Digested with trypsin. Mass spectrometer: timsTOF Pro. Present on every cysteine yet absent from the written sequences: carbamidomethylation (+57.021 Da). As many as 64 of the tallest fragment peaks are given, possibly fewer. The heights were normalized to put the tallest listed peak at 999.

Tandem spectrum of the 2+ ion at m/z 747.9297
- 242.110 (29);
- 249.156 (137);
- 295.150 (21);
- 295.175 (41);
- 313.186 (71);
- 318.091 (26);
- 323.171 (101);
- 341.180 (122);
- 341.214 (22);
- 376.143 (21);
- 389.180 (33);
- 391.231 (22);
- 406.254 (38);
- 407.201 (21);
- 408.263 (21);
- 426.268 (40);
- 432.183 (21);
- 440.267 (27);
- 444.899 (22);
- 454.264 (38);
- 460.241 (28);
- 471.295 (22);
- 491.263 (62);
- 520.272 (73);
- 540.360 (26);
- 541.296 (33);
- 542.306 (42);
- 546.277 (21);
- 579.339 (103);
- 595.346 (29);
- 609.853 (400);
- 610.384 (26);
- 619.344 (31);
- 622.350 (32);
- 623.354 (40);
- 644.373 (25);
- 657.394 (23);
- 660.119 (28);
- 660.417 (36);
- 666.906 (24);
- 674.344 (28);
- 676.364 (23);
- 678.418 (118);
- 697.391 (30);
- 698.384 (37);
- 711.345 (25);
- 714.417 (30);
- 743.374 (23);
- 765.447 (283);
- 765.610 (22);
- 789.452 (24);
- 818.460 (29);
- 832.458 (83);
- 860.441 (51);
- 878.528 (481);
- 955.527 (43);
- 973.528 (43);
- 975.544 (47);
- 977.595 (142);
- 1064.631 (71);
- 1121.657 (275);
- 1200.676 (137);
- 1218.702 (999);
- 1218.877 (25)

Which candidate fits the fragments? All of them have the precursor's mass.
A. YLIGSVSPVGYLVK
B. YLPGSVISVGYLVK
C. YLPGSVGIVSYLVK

Option B.

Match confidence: 99%
Peak identities: int. PGS = 242.11, a2+ = 249.16, int. PGSV = 341.18, int. PGSVI = 454.26, int. PGSVIS = 541.30, y5+ = 579.34, y12++ = 609.85, y13-H2O++ = 657.39, y6+ = 678.42, y7+ = 765.45, y8+ = 878.53, b10-H2O+ = 955.53, b10+ = 973.53, y9+ = 977.60, y10+ = 1064.63, y11+ = 1121.66, y12-H2O+ = 1200.68, y12+ = 1218.70